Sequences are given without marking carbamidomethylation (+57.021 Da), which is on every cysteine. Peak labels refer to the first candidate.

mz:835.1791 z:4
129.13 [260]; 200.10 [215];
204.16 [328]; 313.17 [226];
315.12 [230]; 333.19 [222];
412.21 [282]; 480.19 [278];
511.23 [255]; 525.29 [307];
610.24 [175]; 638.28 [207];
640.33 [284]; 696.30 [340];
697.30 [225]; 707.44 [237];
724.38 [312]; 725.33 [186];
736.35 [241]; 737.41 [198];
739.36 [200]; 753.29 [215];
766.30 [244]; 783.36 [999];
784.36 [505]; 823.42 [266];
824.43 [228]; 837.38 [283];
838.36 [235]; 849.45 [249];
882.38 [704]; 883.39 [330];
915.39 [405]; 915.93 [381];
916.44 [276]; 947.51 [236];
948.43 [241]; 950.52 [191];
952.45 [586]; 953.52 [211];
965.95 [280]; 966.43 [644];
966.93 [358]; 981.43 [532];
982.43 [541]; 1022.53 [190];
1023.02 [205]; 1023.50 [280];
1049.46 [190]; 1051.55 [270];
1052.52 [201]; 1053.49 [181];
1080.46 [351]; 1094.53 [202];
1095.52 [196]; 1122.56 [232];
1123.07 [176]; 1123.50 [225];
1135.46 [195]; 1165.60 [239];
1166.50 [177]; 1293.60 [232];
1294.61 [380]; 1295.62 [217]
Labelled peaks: 204.16 -> y2 +GK | 333.19 -> y3 +E | 480.19 -> y4 +F | 696.30 -> y6 +SE | 783.36 -> y7 +S | 882.38 -> y8 +V | 981.43 -> y9 +V | 1094.53 -> y10 +I | 1165.60 -> y11 +A | 1293.60 -> y12 +Q | 915.39 -> y18++ | 965.95 -> y19++ +T | 1022.53 -> y20++ +L | 1080.46 -> y21++ +D | 200.10 -> b2 +AK | 313.17 -> b3 +L | 525.29 -> b5 +PD | 724.38 -> b7 +AQ | 823.42 -> b8 +V | 412.21 -> b8++ | 952.45 -> b9 +E | 1051.55 -> b10 +V | 1294.61 -> b12 +QD | 966.93 -> b19++ | 1122.56 -> b22++ +LQA | 129.13 -> y1-H2O | 315.12 -> y3-H2O | 766.30 -> y7-NH3 | 849.45 -> y16-H2O++ | 707.44 -> b7-NH3 | 1023.50 -> b20++ or a10 | 725.33 -> b7 isotope | 784.36 -> y7 isotope | 883.39 -> y8 isotope | 953.52 -> b9 isotope | 1052.52 -> b10 isotope | 1166.50 -> y11 isotope | 1295.62 -> b12 isotope
Peptide: AKLPDAQVEVQDLTGGGDHLQAIVVSSEFEGK
Conf.: 0.99
Modifications: none
Monoisotopic mass: 3336.6838 Da
Share of listed intensity explained: 65%
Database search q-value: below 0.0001
Protein: BolA-like protein (Tery_0678, Q118F9)

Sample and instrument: Organism: Trichodesmium erythraeum IMS101. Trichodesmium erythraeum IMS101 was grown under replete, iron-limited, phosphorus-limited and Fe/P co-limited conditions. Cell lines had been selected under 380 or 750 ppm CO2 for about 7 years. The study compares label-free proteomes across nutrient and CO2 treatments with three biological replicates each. Sample details: strain: IMS101. For digestion, trypsin was used. Spectrometer: Orbitrap Fusion. MS2 resolution: low (0.5 m/z tolerance).